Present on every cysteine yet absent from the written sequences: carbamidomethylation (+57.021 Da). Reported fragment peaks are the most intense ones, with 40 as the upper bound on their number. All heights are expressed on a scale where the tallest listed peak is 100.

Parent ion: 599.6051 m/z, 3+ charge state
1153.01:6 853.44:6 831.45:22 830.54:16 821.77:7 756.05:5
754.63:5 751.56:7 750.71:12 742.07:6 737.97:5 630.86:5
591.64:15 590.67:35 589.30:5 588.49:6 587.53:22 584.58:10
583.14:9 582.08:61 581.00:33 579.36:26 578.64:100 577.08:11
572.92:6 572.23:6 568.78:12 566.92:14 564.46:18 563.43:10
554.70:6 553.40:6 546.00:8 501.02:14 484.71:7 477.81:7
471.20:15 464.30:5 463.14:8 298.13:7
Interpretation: HCSLM[Oxidation]PDSVYNSSRK
Probability: 0.90
PTMs: oxidation on M5
Formula: C73H117N23O26S2
Precursor mass error: -2.6 ppm
Matched intensity: 14%
Backbone bonds with an ion: 5 of 14
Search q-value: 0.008
Observed mass: 1795.793 Da
Labelled peaks: 830.54 = y14++; 471.20 = y8++; 501.02 = y13+++; 750.71 = y13++; 577.08 = y10++; 298.13 = b2; 853.44 = y7

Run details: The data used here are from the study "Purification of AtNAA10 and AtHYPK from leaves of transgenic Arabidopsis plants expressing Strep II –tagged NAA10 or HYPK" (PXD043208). Organism of origin: Arabidopsis thaliana. Strep II-tagged NAA10 (in Col-0 background) and HYPK (in hypk-3 mutant background) were expressed in transgenic Arabidopsis, and the tagged proteins were affinity-purified from leaves of six-week-old short-day soil-grown plants to identify interaction partners of the N-terminal acetyltransferase A complex by mass spectrometry. Experimental condition: material: leaf; time: 6 weeks after germination; medium: soil, short-day; extract: Strep-Tactin XT affinity pull-down eluate. Proteins were proteolysed with trypsin. Instrument: Q Exactive HF; fragmentation: CID. Low-resolution MS/MS; allow 0.5 m/z on fragment masses.